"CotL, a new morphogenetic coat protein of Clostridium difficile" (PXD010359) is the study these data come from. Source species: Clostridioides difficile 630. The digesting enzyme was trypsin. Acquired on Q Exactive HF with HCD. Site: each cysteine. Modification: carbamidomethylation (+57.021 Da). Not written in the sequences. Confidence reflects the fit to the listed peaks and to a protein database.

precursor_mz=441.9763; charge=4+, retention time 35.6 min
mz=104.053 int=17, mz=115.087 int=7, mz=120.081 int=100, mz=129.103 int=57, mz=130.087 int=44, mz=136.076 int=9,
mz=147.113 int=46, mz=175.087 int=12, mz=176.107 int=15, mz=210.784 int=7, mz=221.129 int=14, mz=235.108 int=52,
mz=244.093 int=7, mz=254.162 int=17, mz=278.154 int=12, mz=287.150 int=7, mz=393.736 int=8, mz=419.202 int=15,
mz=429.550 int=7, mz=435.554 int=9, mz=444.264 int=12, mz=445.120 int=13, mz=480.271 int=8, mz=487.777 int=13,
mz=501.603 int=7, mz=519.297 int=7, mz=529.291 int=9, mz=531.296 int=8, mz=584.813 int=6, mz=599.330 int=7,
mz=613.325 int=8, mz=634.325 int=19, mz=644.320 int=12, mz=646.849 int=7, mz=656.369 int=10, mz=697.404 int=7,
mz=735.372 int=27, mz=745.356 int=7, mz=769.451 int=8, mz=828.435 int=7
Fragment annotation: imm M (104.053) | imm F (120.081) | y1-H2O (129.103) | y1-NH3 (130.087) | y1 (147.113) | a2 (235.108) | internal-RP (254.162) | y2 (278.154) | y7^2+ (393.736) | b3 (419.202) | y8^2+ (444.264) | y9^2+ (487.777) | y13^3+ (501.603) | internal-FRPQ (529.291) | y5 (531.296) | b5 (644.320) | b13-H2O^2+ (735.372) | y7-NH3 (769.451)
Assignment: DFRPQM[Oxidation]STVRPGVMK
P(correct): 0.99
Alternative assignments: none in contention
Chemical formula: C75H125N23O22S2 | Calculated mass: 1763.8811 Da | Error: -2.8 ppm | Intensity explained: 70% | Cleavages seen: 9 of 14 | Organism: Clostridioides difficile | Measured neutral mass: 1763.876 Da | Residues whose order the peaks leave open: D1-F2, P4-Q5, V9-R10, P11-V13